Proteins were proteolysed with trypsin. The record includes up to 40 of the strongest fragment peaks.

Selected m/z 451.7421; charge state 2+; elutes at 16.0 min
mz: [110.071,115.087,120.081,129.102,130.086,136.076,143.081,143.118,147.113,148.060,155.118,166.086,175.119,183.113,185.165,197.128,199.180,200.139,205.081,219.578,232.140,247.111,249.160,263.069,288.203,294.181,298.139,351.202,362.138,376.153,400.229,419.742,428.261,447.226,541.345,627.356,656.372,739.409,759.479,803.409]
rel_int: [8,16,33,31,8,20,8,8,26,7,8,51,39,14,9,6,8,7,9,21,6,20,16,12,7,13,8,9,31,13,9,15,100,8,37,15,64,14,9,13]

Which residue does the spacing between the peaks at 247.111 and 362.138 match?
The observed gap, 115.027, agrees with the residue mass of aspartate (D), 115.027.

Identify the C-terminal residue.
R, that is, arginine.

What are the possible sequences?
VM[Oxidation]DIPVGR
Confidence: very strong

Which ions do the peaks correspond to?
* 175.119 = y1 +R
* 232.140 = y2 +G
* 428.261 = y4 +PV
* 541.345 = y5 +I
* 656.372 = y6 +D
* 803.409 = y7 +M[Oxidation]
* 247.111 = b2 +VM[Oxidation]
* 362.138 = b3 +D
* 739.409 = y7-64
* 183.113 = b2-64
* 298.139 = b3-64
* 419.742 = p-64^2+
* 197.128 = internal-PV
* 263.069 = internal-M[Oxidation]D
* 376.153 = internal-M[Oxidation]DI

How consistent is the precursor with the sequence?
The m/z calculates to 451.7418, so the error is +0.6 ppm.

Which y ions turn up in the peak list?
y1, y2, y4, y5, y6 and y7.

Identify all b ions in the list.
b2 and b3.